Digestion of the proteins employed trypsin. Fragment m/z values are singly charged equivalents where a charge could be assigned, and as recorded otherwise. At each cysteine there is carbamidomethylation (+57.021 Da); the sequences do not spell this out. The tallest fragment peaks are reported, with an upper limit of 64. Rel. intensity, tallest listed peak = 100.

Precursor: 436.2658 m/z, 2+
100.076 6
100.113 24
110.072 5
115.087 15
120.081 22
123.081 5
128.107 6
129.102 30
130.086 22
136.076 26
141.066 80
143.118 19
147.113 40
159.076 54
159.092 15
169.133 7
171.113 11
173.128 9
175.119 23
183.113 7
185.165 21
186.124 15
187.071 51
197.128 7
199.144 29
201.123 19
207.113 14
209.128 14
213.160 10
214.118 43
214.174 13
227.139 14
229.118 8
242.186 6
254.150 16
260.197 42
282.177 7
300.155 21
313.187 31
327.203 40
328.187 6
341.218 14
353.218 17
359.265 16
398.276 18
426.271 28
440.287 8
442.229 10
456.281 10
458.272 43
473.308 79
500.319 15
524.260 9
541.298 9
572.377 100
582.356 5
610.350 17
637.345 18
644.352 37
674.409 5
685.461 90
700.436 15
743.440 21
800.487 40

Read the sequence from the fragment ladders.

Neutral precursor mass: 870.517 Da, from m/z 436.2658 at charge 2+.

y ladder as read from the C-terminus, with water plus a proton (19.018) as the base:
y1 147.113: +128.095 = K
y2 260.197: +113.084 = L/I
y3 359.265: +99.068 = V
y4 473.308: +114.043 = N
y5 572.377: +99.069 = V
y6 685.461: +113.084 = L/I
y7 800.487: +115.026 = D
From: last y ion; to: whole peptide (MH+); difference: 71.04 = A

b series, read from the N-terminus, starting from a proton (1.007):
b? 187.071: +186.064 = a gap that may be W, or A + D, or E + G (this step gives no order)
b? 300.155: +113.084 = L/I

With a calculated mass of 870.517 Da, ADLVNVLK is the matched peptide. The mass differences alone cannot distinguish L from I.

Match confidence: 0.99
Peak labels:
y1-H2O 129.102
y1-NH3 130.086
y1 147.113
a2 159.076
b2 187.071
y2-H2O 242.186
y2 260.197
b3 300.155
int VNV 313.187
int LVN 327.203
int DLV 328.187
y3 359.265
int LVNV 426.271
int DLVN 442.229
y4-NH3 456.281
y4 473.308
y5 572.377
y6 685.461
y7 800.487